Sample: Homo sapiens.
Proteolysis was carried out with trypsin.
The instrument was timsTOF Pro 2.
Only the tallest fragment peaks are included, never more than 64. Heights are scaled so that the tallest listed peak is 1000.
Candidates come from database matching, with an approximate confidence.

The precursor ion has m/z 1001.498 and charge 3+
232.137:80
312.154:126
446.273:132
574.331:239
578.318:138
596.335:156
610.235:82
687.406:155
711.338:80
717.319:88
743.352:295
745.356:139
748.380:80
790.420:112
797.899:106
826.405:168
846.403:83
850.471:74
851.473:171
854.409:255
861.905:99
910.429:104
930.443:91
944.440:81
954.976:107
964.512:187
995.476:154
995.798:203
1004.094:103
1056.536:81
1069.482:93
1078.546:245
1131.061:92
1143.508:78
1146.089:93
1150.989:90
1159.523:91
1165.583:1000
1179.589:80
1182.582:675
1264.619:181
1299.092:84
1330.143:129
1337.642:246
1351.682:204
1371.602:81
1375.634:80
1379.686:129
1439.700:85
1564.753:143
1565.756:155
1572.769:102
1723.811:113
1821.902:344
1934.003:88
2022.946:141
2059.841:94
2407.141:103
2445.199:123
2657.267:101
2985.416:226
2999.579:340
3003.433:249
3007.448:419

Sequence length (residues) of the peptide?
29 residues.

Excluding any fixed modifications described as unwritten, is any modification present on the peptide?
Yes, the peptide is modified: oxidation on M7.

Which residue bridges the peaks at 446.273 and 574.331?
A residue mass of 128.059, that of glutamine (Q), matches the observed gap of 128.058.

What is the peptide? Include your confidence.
#1 TVQPVAM(ox)GPDGLPVDASSVSNNYIQTLGR 99%

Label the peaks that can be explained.
y2 (232.137); b3-NH3 (312.154); y4 (446.273); y5 (574.331); b6-H2O (578.318); b6 (596.335); y6 (687.406); y13-NH3++ (711.338); y7 (850.471); y8 (964.512); parent-H2O+++ (995.476); parent-NH3+++ (995.798); b11 (1069.482); y9 (1078.546); y10 (1165.583); b12 (1182.582); y26++ (1337.642); y12 (1351.682); b16 (1564.753); b16 isotope (1565.756); y16 (1723.811); y18 (1934.003); y23 (2407.141); y26-NH3 (2657.267)

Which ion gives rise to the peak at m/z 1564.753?
Assignment for m/z 1564.753: b16, i.e. the first 16 residues (TVQPVAMGPDGLPVDA), charge 1+.

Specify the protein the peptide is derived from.
Catenin delta-1 (CTNND1, O60716), residues 152 to 180.

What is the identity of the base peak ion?
m/z 1165.583 = y10; the last 10 residues (SNNYIQTLGR), charge 1+.